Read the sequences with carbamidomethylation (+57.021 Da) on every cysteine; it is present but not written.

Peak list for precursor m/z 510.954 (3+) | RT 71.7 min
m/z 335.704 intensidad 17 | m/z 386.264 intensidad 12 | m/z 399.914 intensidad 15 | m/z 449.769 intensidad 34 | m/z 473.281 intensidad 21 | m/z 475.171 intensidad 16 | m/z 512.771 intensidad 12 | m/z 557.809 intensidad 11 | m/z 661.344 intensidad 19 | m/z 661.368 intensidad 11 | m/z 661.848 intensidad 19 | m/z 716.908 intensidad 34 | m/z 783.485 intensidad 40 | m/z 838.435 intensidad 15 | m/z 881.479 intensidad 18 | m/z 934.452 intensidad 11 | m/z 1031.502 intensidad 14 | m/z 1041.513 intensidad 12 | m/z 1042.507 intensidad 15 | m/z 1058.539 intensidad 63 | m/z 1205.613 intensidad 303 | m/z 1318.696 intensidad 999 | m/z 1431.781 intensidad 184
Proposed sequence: VILFCDIERPLR
Estimated probability: 99%
Mods: only the fixed ones
Molecular formula: C69H115N19O18S
Calculated monoisotopic mass: 1529.8388 Da
Bonds covered: 6 of 11
Precursor neutral mass: 1529.840 Da
Residues whose order the peaks leave open: C5-D6, E8-R12
Fragment matches:
m/z 335.704 intensidad 17 "y5^2" | m/z 386.264 intensidad 12 "?" | m/z 399.914 intensidad 15 "?" | m/z 449.769 intensidad 34 "?" | m/z 473.281 intensidad 21 "?" | m/z 475.171 intensidad 16 "?" | m/z 512.771 intensidad 12 "?" | m/z 557.809 intensidad 11 "?" | m/z 661.344 intensidad 19 "?" | m/z 661.368 intensidad 11 "?" | m/z 661.848 intensidad 19 "?" | m/z 716.908 intensidad 34 "?" | m/z 783.485 intensidad 40 "y6" | m/z 838.435 intensidad 15 "?" | m/z 881.479 intensidad 18 "y7-NH3" | m/z 934.452 intensidad 11 "?" | m/z 1031.502 intensidad 14 "?" | m/z 1041.513 intensidad 12 "y8-NH3" | m/z 1042.507 intensidad 15 "y8-NH3 isotope" | m/z 1058.539 intensidad 63 "y8" | m/z 1205.613 intensidad 303 "y9" | m/z 1318.696 intensidad 999 "y10" | m/z 1431.781 intensidad 184 "y11"

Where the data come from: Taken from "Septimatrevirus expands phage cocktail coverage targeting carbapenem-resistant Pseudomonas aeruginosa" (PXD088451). Digestion protease: trypsin. Recorded on timsTOF HT.